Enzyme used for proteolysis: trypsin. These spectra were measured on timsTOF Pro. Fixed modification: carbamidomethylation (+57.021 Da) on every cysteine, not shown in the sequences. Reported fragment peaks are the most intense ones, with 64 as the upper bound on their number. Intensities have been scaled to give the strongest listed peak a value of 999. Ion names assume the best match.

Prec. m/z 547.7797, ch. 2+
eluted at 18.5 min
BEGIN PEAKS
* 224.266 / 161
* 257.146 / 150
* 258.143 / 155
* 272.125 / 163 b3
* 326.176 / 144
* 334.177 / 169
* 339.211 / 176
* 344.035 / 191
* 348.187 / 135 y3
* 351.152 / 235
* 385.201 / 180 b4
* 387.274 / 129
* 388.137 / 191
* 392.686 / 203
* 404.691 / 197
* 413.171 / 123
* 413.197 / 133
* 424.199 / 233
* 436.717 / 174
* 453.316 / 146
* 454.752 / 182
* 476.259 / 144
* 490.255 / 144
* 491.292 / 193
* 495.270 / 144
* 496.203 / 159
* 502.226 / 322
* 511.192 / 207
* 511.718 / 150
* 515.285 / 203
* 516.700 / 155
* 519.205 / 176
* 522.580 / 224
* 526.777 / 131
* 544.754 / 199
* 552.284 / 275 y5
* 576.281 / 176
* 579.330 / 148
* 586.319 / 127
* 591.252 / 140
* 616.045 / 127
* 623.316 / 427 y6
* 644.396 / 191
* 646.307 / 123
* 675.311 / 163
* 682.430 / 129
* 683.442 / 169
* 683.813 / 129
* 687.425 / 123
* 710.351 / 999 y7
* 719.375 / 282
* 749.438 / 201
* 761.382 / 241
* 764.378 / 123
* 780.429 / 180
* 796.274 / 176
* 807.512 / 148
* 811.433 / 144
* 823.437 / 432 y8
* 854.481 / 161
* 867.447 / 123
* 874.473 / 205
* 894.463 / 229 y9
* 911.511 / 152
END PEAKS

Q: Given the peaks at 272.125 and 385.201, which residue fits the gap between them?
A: The gap equals 113.076 and corresponds to leucine or isoleucine (L/I), which has a residue mass of 113.084.

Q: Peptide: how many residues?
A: A total of 11 residues.

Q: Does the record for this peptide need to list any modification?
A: No modifications to list.

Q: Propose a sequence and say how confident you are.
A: EAALSAGFSNK (99%)

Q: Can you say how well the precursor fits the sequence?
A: Calc. m/z 547.7775, error +4.1 ppm.

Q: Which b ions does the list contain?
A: b3 and b4.

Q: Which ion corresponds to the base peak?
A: At m/z 710.351: y7, corresponding to the last 7 residues (SAGFSNK), charge 1+.

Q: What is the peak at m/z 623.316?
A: The identity of the m/z 623.316 peak is y6: the last 6 residues (AGFSNK), charge 1+.